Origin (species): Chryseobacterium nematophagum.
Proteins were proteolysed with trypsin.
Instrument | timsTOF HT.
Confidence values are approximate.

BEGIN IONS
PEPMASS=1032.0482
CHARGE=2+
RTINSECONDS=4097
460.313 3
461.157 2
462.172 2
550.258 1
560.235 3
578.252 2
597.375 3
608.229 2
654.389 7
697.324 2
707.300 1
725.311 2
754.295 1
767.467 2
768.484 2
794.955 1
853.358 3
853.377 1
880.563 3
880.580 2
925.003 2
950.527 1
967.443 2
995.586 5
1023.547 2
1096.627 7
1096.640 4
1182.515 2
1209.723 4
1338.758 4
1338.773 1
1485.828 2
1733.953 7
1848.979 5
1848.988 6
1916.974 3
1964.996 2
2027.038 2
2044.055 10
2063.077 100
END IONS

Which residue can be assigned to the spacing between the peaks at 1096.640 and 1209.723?
Between the peaks lies a gap of 113.083, matching leucine or isoleucine (L/I), for which the residue mass is 113.084.

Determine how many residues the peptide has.
The peptide has 18 residues.

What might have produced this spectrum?
1. VN[Deamidated]DFTFEITDLLGHSLIK (prob. 0.95)

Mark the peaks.
460.31 → y4
597.38 → y5
654.39 → y6
767.47 → y7
880.56 → y8
995.59 → y9
1096.64 → y10
1209.72 → y11
1338.76 → y12
1485.83 → y13
1733.95 → y15
1848.98 → y16
925.00 → y16^2
578.25 → b5
725.31 → b6
967.44 → b8
1916.97 → b17
560.24 → b5-18
707.30 → b6-18
697.32 → a6
2063.08 → precursor

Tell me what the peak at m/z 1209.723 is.
m/z 1209.723 is due to y11, that is, the last 11 residues (ITDLLGHSLIK), charge 1+.

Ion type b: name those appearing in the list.
b5, b6, b8 and b17.

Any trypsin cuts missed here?
No missed cleavages.

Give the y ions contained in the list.
y4, y5, y6, y7, y8, y9, y10, y11, y12, y13, y15 and y16.